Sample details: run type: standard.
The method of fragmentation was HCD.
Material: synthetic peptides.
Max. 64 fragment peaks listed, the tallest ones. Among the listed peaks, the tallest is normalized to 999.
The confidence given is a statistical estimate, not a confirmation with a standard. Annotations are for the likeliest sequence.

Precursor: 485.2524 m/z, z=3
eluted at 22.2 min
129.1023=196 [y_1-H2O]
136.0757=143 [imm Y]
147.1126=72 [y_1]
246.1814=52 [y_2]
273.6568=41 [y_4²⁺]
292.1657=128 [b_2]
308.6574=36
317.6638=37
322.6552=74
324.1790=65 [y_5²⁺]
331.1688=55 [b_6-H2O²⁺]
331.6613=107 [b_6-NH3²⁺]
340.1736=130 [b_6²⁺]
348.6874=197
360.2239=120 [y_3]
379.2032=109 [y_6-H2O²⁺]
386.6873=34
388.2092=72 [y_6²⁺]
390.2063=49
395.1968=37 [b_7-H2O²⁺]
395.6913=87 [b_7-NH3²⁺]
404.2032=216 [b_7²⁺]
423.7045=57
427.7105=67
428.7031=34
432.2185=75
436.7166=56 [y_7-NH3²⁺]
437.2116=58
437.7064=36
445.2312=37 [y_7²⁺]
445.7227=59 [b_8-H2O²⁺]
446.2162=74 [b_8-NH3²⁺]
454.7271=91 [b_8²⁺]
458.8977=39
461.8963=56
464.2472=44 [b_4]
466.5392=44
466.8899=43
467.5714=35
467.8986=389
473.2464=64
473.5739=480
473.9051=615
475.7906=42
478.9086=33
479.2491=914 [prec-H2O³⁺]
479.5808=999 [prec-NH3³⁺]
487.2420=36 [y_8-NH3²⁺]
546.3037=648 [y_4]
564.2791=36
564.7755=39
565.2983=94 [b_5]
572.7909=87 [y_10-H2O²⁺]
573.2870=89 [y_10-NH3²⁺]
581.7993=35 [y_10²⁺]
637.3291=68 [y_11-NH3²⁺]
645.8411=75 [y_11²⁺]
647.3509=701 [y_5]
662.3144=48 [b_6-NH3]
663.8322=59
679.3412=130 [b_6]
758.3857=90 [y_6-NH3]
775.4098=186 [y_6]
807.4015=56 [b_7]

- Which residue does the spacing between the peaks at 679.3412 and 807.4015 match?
  The interval measures 128.0603 and matches glutamine (Q), residue mass 128.0586.

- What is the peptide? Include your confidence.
  #1 YKATTNQTWNVK [confident, 99%]